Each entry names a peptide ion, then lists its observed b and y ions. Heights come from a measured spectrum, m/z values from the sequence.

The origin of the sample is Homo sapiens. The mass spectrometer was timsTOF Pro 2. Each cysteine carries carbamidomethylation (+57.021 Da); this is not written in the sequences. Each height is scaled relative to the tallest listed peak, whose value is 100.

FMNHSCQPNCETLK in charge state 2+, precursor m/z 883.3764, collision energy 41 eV
905.339 100 b7
861.413 93 y7
361.245 57 y3
530.218 48 b4
1236.535 40 y10
1149.503 26 y9
777.281 20 b6
1002.392 18 b8

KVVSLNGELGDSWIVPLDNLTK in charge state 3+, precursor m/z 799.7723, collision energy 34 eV
327.239 100 b3
400.729 85 y7(2+)
899.520 71 y8
749.899 61 b14(2+)
1199.627 61 b12
450.263 57 y8(2+)
600.317 57 b12(2+)
800.451 56 y7
1019.036 49 b19(2+)
997.568 48 b10
1285.715 46 y11
590.314 46 y5
1012.604 42 y9
475.287 40 y4
785.927 37 y14(2+)
827.462 36 b8
1385.706 35 b13
703.398 34 y6
1198.683 34 y10
940.546 30 b9
1112.595 29 b11

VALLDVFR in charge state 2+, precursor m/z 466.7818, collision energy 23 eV
762.451 100 y6
833.488 71 y7
649.367 49 y5
536.283 35 y4
421.256 28 y3
397.281 24 b4
284.197 18 b3
322.187 14 y2
512.308 12 b5

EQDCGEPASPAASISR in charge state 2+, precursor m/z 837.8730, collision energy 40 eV
788.426 100 y8
533.304 74 y5
719.230 61 b6
1302.611 53 y13
701.394 43 y7
956.516 39 y10

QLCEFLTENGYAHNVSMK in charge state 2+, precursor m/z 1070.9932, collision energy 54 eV
892.423 100 b7
786.393 92 y7
678.292 70 b5
464.254 66 y4
578.297 66 y5
791.376 56 b6
715.356 51 y6
1120.520 43 y10
1249.563 40 y11
531.223 39 b4
1350.611 32 y12
1006.477 30 y9

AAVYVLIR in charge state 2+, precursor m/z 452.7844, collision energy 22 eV
762.487 100 y6
663.419 89 y5
401.287 60 y3
500.355 55 y4
288.203 31 y2
504.282 29 b5
833.524 27 y7
405.213 25 b4
242.150 21 b3
730.450 18 b7
617.366 13 b6

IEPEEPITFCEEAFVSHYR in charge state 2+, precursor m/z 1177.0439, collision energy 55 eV
661.342 100 y5
562.273 90 y4
1008.490 77 y8
808.410 45 y6
808.409 34 b7
1216.555 18 b10

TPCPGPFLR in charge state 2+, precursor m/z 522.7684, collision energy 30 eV
846.429 100 y7
686.398 67 y6
359.138 54 b3
513.213 42 b5
532.324 33 y4
589.346 32 y5
943.482 10 y8

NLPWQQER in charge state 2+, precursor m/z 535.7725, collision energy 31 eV
843.411 100 y6
325.187 88 b3
304.162 76 y2
432.220 59 y3
560.279 56 y4
746.358 49 y5